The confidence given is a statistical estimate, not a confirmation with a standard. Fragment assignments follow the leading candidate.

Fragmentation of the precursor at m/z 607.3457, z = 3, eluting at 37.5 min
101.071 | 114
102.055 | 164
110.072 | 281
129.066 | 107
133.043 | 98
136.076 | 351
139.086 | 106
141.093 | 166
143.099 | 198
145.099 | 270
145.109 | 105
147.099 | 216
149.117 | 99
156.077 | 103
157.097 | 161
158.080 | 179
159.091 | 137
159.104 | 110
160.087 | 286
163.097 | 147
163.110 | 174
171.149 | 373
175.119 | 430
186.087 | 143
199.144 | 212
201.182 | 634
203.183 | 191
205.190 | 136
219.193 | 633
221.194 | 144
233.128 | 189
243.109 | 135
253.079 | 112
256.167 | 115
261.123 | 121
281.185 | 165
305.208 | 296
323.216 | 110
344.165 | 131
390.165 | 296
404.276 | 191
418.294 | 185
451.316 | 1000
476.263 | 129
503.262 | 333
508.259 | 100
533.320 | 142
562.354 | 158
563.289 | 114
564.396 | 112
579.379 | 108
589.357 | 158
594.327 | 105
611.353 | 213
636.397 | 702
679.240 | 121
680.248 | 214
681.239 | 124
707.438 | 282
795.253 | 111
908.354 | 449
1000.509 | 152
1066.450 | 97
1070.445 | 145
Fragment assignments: 451.316 is y1 +K[iTRAQ8plex]; 579.379 is y2 +Q; 636.397 is y3 +G; 707.438 is y4 +A; 199.144 is b2 +VV; 256.167 is b3 +G; 611.353 is b6 +LNQ; 1000.509 is b9 +PYE; 562.354 is y2-NH3; 594.327 is b6-NH3; 171.149 is a2; 390.165 is PYE internal; 101.071 is imm(Q); 102.055 is imm(E); 136.076 is imm(Y)
Sequence: VVGLNQPYELAGQK[iTRAQ8plex]
Confidence: 99%
Mods: an iTRAQ 8-plex tag on K14
Theoretical neutral mass: 1819.0147 Da
Mass error: +0.3 ppm
Cleavages seen: 8 of 13
Protein's organism: Penaeus vannamei
Measured neutral mass: 1819.015 Da

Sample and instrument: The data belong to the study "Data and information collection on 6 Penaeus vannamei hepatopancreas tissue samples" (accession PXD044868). Organism: Penaeus vannamei. The sample: material: hepatopancreas; treatment: white spot syndrome virus infection; time: 12 h post infection. The digest was prepared with trypsin. Recorded on Q Exactive HF.